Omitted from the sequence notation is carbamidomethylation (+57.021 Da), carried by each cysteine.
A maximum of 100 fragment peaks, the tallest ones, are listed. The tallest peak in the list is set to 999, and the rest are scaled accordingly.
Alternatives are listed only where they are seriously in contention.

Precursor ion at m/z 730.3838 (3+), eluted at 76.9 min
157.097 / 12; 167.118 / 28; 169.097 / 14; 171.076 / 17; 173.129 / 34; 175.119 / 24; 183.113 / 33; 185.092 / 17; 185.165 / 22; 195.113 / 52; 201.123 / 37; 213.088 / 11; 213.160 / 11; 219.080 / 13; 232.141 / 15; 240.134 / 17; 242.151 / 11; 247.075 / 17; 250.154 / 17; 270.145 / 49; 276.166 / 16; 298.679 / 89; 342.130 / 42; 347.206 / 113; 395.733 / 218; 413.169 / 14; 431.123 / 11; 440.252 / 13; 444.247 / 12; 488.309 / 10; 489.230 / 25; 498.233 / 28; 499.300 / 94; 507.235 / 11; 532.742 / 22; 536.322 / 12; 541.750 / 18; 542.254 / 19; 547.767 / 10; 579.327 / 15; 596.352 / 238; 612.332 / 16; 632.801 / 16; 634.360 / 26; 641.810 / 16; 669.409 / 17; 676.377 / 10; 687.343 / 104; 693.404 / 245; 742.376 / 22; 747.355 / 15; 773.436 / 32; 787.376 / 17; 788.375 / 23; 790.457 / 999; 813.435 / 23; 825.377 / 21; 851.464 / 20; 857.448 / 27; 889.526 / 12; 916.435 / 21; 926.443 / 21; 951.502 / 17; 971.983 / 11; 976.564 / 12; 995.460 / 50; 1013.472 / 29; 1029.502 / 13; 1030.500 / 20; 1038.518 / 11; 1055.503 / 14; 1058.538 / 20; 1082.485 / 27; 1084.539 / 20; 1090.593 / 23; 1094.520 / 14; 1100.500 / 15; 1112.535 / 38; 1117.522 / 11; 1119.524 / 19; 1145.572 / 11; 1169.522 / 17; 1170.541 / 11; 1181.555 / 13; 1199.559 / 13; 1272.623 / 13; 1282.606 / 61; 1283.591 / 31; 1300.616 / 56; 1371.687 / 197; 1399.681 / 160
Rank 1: LSSPSNRPSGETSVPPPPAVGR 0.99
PTMs: none | Formula: C93H153N29O32 | Calculated mass: 2188.1236 Da | Precursor mass error: +2.7 ppm | From protein: Ataxin-2-like protein (ATXN2L, Q8WWM7) | Observed mass: 2188.130 Da | Order not fixed by the main ion series: L1-S2, P4-E11, P18-V20
Annotation: 157.097 is int(VG); 167.118 is int(PP-28); 169.097 is int(PA); 173.129 is a(2); 175.119 is y(1); 183.113 is b(2)-18; 185.092 is int(SP); 195.113 is int(PP); 201.123 is b(2); 232.141 is y(2); 250.154 is y(5)^2+; 270.145 is b(3)-18; 298.679 is y(6)^2+; 347.206 is y(7)^2+; 395.733 is y(8)^2+; 499.300 is y(5); 547.767 is b(11)-18^2+; 579.327 is y(6)-17; 596.352 is y(6); 641.810 is b(13)-18^2+; 676.377 is y(7)-17; 693.404 is y(7); 773.436 is y(8)-17; 790.457 is y(8); 889.526 is y(9); 951.502 is y(19)^2+; 976.564 is y(10); 1084.539 is a(11); 1094.520 is b(11)-18; 1112.535 is b(11); 1272.623 is a(13); 1282.606 is b(13)-18; 1283.591 is b(13)-17; 1300.616 is b(13); 1371.687 is a(14); 1399.681 is b(14)

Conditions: The sample was taken from Homo sapiens. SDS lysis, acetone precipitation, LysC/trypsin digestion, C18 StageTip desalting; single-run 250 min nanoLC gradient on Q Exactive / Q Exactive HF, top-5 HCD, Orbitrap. Conditions of this sample: material: cell line; strain: OVSAHO. The experiment used HCD for fragmentation.